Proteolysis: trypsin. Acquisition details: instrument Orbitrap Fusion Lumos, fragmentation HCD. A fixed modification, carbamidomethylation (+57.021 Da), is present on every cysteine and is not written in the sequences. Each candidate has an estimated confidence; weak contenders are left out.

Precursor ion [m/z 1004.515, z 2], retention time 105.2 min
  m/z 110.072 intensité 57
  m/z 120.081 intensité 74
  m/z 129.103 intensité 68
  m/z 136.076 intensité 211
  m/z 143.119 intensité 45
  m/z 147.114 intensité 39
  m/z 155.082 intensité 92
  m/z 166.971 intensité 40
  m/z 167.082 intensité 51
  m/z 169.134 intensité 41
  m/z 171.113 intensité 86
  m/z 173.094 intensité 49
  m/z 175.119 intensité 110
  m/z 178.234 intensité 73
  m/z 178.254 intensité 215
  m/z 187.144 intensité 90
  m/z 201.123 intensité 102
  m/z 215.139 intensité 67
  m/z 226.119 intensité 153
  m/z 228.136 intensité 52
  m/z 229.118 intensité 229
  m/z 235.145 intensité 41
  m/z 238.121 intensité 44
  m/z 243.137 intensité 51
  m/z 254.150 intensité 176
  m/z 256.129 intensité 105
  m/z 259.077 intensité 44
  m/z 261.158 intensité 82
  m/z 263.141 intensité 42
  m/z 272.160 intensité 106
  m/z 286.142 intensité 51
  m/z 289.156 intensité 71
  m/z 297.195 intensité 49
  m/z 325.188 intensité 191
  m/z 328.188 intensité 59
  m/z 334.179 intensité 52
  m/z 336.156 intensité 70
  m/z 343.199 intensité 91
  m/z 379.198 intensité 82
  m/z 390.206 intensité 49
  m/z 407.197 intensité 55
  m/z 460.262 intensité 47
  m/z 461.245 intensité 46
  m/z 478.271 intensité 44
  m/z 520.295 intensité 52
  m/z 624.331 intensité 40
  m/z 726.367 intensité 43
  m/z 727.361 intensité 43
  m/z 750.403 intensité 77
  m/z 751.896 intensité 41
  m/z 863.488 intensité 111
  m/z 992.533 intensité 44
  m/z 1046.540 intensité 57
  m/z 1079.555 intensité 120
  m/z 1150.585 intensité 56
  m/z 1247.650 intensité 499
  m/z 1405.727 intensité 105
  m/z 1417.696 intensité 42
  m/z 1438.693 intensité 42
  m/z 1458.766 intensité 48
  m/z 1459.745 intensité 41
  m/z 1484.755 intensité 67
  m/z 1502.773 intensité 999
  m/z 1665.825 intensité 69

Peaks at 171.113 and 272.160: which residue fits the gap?
Measured gap 101.047 versus residue mass 101.048: a match to threonine (T).

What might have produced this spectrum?
VATAYPGTPASEIMVTLMR [99%]

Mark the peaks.
y1 = 175.119, y4 = 520.295, y6 = 750.403, y7 = 863.488, y8 = 992.533, y9 = 1079.555, y10 = 1150.585, y11 = 1247.650, y11^2+ = 624.331, y13 = 1405.727, y14 = 1502.773, y14^2+ = 751.896, y15 = 1665.825, b2 = 171.113, b3 = 272.160, b4 = 343.199, y14-18 = 1484.755, b3-18 = 254.150, b4-18 = 325.188, a2 = 143.119, int. PG = 155.082, int. AT = 173.094, int. TL-28 = 187.144, int. VT = 201.123, int. TL = 215.139, int. PGT-18 = 238.121, int. EI = 243.137, int. PGT = 256.129, int. TAY = 336.156, int. ATAY = 407.197, Y immonium = 136.076

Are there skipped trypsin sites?
No missed sites.